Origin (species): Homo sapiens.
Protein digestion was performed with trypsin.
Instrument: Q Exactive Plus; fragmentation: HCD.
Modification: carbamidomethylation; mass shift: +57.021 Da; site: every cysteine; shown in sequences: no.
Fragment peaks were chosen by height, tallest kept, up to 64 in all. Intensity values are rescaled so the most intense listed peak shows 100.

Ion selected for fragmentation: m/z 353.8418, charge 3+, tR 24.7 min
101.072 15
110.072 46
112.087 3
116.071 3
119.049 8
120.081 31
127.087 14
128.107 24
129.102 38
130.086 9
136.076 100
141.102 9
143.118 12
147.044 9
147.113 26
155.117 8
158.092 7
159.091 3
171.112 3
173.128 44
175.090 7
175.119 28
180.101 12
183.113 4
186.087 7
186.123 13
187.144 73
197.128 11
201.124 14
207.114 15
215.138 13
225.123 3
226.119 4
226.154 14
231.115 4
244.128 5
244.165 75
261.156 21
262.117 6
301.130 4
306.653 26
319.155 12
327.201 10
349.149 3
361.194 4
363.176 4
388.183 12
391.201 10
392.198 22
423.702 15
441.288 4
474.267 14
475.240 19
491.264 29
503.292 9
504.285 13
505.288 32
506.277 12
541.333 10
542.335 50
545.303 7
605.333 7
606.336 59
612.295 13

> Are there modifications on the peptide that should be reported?
No, none.

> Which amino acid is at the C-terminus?
R, that is, arginine.

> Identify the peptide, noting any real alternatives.
NVAYHNWR [99%]

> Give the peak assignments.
[(175.119, "y1+ +R"), (361.194, "y2+ +W"), (475.240, "y3+ +N"), (612.295, "y4+ +H"), (306.653, "y4++"), (388.183, "y5++ +Y"), (423.702, "y6++ +A"), (158.092, "y1-NH3+"), (186.123, "a2+"), (110.072, "imm(H)"), (112.087, "imm(R-NH3)"), (136.076, "imm(Y)"), (159.091, "imm(W)")]